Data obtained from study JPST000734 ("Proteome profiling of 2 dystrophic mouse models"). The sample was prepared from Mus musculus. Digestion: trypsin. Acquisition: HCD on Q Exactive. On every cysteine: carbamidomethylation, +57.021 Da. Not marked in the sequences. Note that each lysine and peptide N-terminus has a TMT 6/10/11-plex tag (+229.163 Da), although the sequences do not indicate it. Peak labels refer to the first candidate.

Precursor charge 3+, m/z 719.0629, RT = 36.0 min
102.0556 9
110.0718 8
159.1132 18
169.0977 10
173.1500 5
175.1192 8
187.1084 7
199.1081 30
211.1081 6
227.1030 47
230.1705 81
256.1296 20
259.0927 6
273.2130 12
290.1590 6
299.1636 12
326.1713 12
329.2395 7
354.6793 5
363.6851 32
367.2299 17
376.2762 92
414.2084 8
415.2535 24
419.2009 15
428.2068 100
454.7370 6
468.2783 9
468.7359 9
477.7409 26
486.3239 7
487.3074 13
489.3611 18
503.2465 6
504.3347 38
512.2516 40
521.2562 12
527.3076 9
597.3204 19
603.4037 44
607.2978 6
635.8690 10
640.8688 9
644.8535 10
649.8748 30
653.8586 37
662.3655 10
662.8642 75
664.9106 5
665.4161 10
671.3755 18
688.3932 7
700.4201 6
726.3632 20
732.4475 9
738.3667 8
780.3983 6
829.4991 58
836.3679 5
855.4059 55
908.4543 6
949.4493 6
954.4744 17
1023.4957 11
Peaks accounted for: 376.2762 [y1 +K] | 504.3347 [y2 +Q] | 603.4037 [y3 +V] | 732.4475 [y4 +E] | 829.4991 [y5 +P] | 415.2535 [y5(2+)] | 367.2299 [b1 +H] | 468.2783 [b2 +T] | 597.3204 [b3 +E] | 299.1636 [b3(2+)] | 726.3632 [b4 +E] | 363.6851 [b4(2+)] | 855.4059 [b5 +E] | 428.2068 [b5(2+)] | 954.4744 [b6 +V] | 477.7409 [b6(2+)] | 521.2562 [b7(2+) +S] | 486.3239 [y2-18] | 487.3074 [y2-17] | 290.1590 [b3-18(2+)] | 354.6793 [b4-18(2+)] | 419.2009 [b5-18(2+)] | 468.7359 [b6-18(2+)] | 1023.4957 [b7-18] | 512.2516 [b7-18(2+)] | 159.1132 [internal VS-28] | 169.0977 [internal VS-18] | 187.1084 [internal VS] | 199.1081 [internal PE-28] | 227.1030 [internal PE] | 259.0927 [internal EE] | 326.1713 [internal VPE] | 102.0556 [immonium E] | 110.0718 [immonium H] | 230.1705 [cleaved tag]
Candidate peptides:
1. HTEEEVSVSVPEVQK, 0.99
Formula: C88[13C]8H157N21[15N]2O32
Precursor error: +4.4 ppm
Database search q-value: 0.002
Taxon: Mus musculus
Termini: one end was not made by the enzyme
Residues the ladder does not order: V8-V10